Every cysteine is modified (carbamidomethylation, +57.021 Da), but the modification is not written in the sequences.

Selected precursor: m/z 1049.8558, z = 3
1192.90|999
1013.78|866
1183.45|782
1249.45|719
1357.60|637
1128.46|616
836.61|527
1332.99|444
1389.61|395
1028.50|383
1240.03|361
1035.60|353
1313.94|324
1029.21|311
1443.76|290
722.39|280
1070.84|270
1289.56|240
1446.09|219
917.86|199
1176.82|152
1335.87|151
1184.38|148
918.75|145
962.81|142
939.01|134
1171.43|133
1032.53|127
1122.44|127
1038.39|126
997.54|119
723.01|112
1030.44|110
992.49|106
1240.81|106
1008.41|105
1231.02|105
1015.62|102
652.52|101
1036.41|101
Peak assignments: none
Possible peptides: no peptide assigned

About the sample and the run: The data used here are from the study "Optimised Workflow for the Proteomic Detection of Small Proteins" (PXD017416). Material from Bacillus subtilis subsp. subtilis str. 168 was analysed. Conditions of this sample: strain: 168 trp+; material: cells; extract: Lys-C digest; method: LTQ Orbitrap Elite, CID. Fragmentation by CID. MS2 resolution: low (0.5 m/z tolerance).